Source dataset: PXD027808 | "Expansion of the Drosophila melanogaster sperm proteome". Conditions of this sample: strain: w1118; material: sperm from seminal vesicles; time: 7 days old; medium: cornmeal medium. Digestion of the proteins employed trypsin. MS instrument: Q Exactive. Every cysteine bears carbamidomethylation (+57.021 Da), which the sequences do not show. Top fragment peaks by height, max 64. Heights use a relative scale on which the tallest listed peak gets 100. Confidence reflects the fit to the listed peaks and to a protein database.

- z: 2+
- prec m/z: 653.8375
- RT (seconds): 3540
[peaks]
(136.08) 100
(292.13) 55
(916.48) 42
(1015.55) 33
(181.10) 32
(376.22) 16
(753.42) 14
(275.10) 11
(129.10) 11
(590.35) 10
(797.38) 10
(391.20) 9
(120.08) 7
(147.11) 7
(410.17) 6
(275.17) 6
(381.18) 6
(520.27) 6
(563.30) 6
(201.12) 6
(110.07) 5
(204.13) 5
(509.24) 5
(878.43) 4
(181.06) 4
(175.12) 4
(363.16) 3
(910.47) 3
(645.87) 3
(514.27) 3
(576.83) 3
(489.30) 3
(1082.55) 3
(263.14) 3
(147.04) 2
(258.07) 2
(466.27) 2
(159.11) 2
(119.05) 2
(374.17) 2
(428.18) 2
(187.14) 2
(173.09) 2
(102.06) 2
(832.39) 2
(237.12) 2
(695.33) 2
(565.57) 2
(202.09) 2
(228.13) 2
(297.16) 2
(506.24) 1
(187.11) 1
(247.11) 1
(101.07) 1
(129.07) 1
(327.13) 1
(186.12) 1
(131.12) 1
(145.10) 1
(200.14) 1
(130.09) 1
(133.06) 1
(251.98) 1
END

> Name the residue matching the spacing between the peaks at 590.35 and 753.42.
It works out to 163.07, which fits tyrosine (Y) (residue mass 163.06).

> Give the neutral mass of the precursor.
It is 1305.660 Da, since (m/z − 1.00728) × 2 gives that value.

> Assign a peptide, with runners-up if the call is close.
YQVYYTLTAGK (0.99)

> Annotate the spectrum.
- 101.07: imm Q
- 129.07: int AG
- 129.10: y1-18
- 130.09: y1-17
- 136.08: imm Y
- 145.10: int TA-28
- 147.11: y1
- 173.09: int TA
- 186.12: y2-18
- 187.11: y2-17
- 200.14: int QV-28
- 204.13: y2
- 228.13: int QV
- 263.14: int VY
- 275.10: b2-17
- 275.17: y3
- 292.13: b2
- 327.13: int YY
- 374.17: b3-17
- 376.22: y4
- 391.20: b3
- 410.17: int YYT-18
- 428.18: int YYT
- 489.30: y5
- 563.30: y10-18(2+)
- 590.35: y6
- 753.42: y7
- 916.48: y8
- 1015.55: y9